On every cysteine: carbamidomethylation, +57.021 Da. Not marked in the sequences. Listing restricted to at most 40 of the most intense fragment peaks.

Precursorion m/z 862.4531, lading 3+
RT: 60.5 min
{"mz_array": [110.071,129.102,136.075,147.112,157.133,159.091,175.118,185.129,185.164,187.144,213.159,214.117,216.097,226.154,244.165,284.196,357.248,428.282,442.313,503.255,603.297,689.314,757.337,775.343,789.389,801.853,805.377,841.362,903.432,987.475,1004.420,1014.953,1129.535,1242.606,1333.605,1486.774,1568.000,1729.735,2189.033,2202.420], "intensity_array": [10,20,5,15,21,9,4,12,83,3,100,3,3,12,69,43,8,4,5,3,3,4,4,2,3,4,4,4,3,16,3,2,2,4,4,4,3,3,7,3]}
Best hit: VLAITDSGETLHYSEINTAAAALPK
Assignment confidence: 90%
Mods: none; Monoisotopic mass: 2584.3384 Da; Explained intensity: 79%; Cleavages seen: 6 of 24; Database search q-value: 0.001
What each peak is:
mz,ion
110.07,immonium H
129.10,y1-H2O
136.08,immonium Y
147.11,y1
157.13,int. LA-CO
185.13,int. LA
185.16,a2
213.16,b2
214.12,int. AAA
216.10,int. NT
226.15,y2-H2O
244.17,y2
284.20,b3
357.25,y3
428.28,y4

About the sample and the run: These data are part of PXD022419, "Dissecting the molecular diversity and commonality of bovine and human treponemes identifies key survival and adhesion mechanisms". Sample details: material: cell pellet. Cleavage enzyme: trypsin. The peptides were measured on Q Exactive.